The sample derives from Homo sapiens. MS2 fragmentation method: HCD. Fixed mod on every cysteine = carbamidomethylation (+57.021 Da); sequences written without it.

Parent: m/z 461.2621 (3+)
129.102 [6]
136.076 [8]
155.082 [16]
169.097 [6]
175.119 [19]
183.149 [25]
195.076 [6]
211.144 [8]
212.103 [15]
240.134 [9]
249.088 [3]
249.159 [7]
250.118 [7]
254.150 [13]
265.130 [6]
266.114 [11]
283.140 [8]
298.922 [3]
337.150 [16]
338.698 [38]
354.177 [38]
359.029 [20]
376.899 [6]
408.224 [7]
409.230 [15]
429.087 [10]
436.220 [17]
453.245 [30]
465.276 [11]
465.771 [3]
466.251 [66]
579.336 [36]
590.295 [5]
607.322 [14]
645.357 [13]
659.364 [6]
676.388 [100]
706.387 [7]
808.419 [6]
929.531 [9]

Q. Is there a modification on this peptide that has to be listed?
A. The answer is no.

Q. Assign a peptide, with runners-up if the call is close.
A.
#1 NPAAVPGVPLGPHR (0.99)

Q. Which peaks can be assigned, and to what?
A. int. PG (155.082), int. PA (169.097), y1 (175.119), int. PL-CO (183.149), b2-NH3 (195.076), int. PL (211.144), b2 (212.103), int. PAA (240.134), int. VPG (254.150), b3-H2O (265.130), b3-NH3 (266.114), b3 (283.140), b4-NH3 (337.150), y6 2+ (338.698), b4 (354.177), y3 (409.230), b5-NH3 (436.220), b5 (453.245), y4 (466.251), y5 (579.336), b7-NH3 (590.295), b7 (607.322), y6-NH3 (659.364), y6 (676.388), b8 (706.387), y9 (929.531)

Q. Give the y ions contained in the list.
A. y1, y3, y4, y5, y6 and y9.

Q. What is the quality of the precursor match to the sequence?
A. The m/z calculates to 461.2615, so the error is +1.3 ppm.